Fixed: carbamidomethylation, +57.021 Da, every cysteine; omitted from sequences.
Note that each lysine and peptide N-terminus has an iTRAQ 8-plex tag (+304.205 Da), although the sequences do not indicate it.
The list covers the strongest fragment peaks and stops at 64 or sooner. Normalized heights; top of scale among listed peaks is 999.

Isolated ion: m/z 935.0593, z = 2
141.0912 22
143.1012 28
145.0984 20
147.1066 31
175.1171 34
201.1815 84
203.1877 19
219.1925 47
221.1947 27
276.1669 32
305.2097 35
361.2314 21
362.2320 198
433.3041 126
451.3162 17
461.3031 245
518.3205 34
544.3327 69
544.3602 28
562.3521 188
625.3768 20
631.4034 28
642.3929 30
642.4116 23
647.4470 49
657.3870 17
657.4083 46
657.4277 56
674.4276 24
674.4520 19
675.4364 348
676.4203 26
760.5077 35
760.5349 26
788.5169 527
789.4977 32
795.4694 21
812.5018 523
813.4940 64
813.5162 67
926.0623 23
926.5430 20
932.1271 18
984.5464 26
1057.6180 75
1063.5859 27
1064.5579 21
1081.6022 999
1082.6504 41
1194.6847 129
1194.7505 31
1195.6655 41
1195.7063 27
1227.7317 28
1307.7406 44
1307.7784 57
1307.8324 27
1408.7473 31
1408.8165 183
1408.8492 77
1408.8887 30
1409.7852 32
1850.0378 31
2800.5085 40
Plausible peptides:
#1 GVTLIPGDGIGPLVTR - 0.99
Modifications: only the fixed ones
Molecular formula: C77[13C]7H145N22[15N]O24
Share of listed intensity explained: 75%
Neutral mass: 1868.104 Da
Order taken from the database: G7-D8, G9-I10, G11-V14
Peaks accounted for: 175.1171 = y1, 276.1669 = y2, 642.3929 = y6, 812.5018 = y8, 984.5464 = y10, 1081.6022 = y11, 1194.6847 = y12, 1307.7784 = y13, 1408.8165 = y14, 362.2320 = b1, 461.3031 = b2, 562.3521 = b3, 675.4364 = b4, 788.5169 = b5, 1057.6180 = b8, 1227.7317 = b10, 625.3768 = y6-NH3, 795.4694 = y8-NH3, 1063.5859 = y11-H2O, 544.3327 = b3-H2O, 657.4277 = b4-H2O, 433.3041 = a2, 926.0623 = parent-H2O(2+), 926.5430 = parent-NH3(2+)

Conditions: Species: Arachis hypogaea. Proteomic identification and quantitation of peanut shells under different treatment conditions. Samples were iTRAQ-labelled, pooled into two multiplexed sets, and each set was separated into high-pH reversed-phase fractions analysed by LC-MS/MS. The sample: run type: fraction series; material: shell; extract: high-pH reversed-phase peptide fraction; itraq channels: mixed treatment conditions. The digesting enzyme was trypsin. Data were collected on TripleTOF 5600.